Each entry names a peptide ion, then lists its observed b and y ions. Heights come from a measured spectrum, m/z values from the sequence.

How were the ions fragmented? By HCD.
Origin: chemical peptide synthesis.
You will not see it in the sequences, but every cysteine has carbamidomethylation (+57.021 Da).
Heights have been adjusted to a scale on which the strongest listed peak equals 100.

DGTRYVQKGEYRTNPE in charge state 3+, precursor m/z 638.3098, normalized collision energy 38
148.06  3 [y1]
173.06  4 [b2]
215.61  1 [b4++]
245.11  100 [y2]
274.10  2 [b3]
297.14  2 [b5++]
346.67  2 [b6++]
359.16  3 [y3]
390.19  1 [y6++]
410.70  1 [b7++]
430.20  26 [b4]
503.26  7 [b9++]
547.27  7 [y9++]
567.78  3 [b10++]
593.27  32 [b5]
611.30  1 [y10++]
616.30  7 [y5]
692.34  46 [b6]
727.36  4 [b12++]
777.89  17 [b13++]
779.37  35 [y6]
820.39  34 [b7]
820.41  34 [y13++]
834.91  30 [b14++]
870.94  1 [y14++]
899.45  1 [y15++]
908.41  15 [y7]
965.43  71 [y8]
1005.51  1 [b9]
1093.53  16 [y9]
1134.55  2 [b10]
1221.59  2 [y10]

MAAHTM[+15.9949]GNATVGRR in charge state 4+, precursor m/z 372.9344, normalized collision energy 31
175.12  60 [y1]
203.08  8 [b2]
244.16  9 [y4++]
294.68  18 [y5++]
330.20  25 [y6++]
387.22  8 [y7++]
388.24  24 [y3]
405.87  100 [y11+++]
415.73  91 [y8++]
429.55  24 [y12+++]
453.23  32 [y13+++]
487.31  14 [y4]
489.25  49 [y9++]
539.77  95 [y10++]
588.36  13 [y5]
608.30  19 [y11++]

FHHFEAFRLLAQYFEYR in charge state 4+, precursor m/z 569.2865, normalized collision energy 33
175.12  56 [y1]
285.13  52 [b2]
338.18  64 [y2]
358.18  5 [b8+++]
395.87  7 [b9+++]
422.19  32 [b3]
467.22  73 [y3]
536.76  9 [b8++]
593.30  22 [b9++]
614.29  100 [y4]
649.84  37 [b10++]
685.36  42 [b11++]
749.39  31 [b12++]
753.40  10 [y11++]
777.36  47 [y5]
788.92  24 [y12++]
853.44  9 [y13++]

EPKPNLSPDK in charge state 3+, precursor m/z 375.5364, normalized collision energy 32
147.11  38 [y1]
180.10  17 [y3++]
223.62  3 [y4++]
227.10  1 [b2]
262.14  54 [y2]
340.19  3 [b6++]
355.20  1 [b3]
359.19  100 [y3]
385.71  1 [y7++]
446.22  38 [y4]
449.75  2 [y8++]
559.31  2 [y5]
566.29  1 [b5]
673.35  1 [y6]
679.38  1 [b6]
770.40  5 [y7]

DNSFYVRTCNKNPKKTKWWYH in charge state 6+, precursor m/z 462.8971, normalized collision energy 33
156.08  100 [y1]
230.08  5 [b2]
317.11  1 [b3]
319.14  9 [y2]
346.15  1 [y4++]
410.20  1 [y5++]
425.23  5 [y9+++]
441.71  1 [b7++]
460.72  2 [y6++]
505.22  5 [y3]
505.95  1 [y11+++]
524.77  5 [y7++]
543.96  1 [y12+++]
588.82  3 [y8++]
597.30  1 [y13+++]
637.35  9 [y9++]
691.30  5 [y4]
694.37  2 [y10++]
716.04  2 [y16+++]
758.41  1 [y11++]
819.39  1 [y5]
920.44  1 [y6]
1048.54  1 [y7]

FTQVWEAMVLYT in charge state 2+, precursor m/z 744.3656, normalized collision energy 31
120.07  15 [y1]
249.12  39 [b2]
283.13  24 [y2]
377.18  100 [b3]
476.25  43 [b4]
791.37  17 [b6]
826.40  17 [y7]
862.41  20 [b7]
993.45  31 [b8]
1092.52  11 [b9]

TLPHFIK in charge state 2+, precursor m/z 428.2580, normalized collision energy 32
147.11  14 [y1]
215.14  18 [b2]
260.20  4 [y2]
272.67  8 [y4++]
312.19  3 [b3]
321.19  49 [y5++]
377.73  2 [y6++]
407.27  41 [y3]
449.25  1 [b4]
544.32  29 [y4]
596.32  1 [b5]
641.38  100 [y5]
754.46  1 [y6]

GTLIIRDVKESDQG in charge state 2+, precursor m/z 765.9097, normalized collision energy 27
159.08  5 [b2]
204.10  31 [y2]
272.16  20 [b3]
319.12  11 [y3]
385.24  17 [b4]
406.16  14 [y4]
535.20  12 [y5]
563.33  18 [b10++]
573.79  4 [y10++]
606.85  20 [b11++]
630.33  8 [y11++]
654.43  11 [b6]
663.29  23 [y6]
664.36  100 [b12++]
686.88  8 [y12++]
728.39  43 [b13++]
737.40  8 [y13++]
762.36  24 [y7]
769.46  40 [b7]
868.53  48 [b8]
877.39  4 [y8]
996.62  48 [b9]
1033.49  10 [y9]
1125.66  35 [b10]
1146.57  20 [y10]
1212.69  9 [b11]
1259.66  6 [y11]
1327.72  30 [b12]

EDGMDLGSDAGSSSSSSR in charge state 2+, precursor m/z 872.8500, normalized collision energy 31
175.12  2 [y1]
245.08  3 [b2]
262.15  1 [y2]
302.10  16 [b3]
349.18  4 [y3]
436.22  7 [y4]
523.25  7 [y5]
548.17  6 [b5]
599.27  1 [y13++]
610.28  10 [y6]
661.25  2 [b6]
697.31  9 [y7]
718.27  1 [b7]
754.33  32 [y8]
825.37  32 [y9]
920.33  1 [b9]
940.40  25 [y10]
1027.43  28 [y11]
1084.45  100 [y12]
1197.53  24 [y13]
1312.56  23 [y14]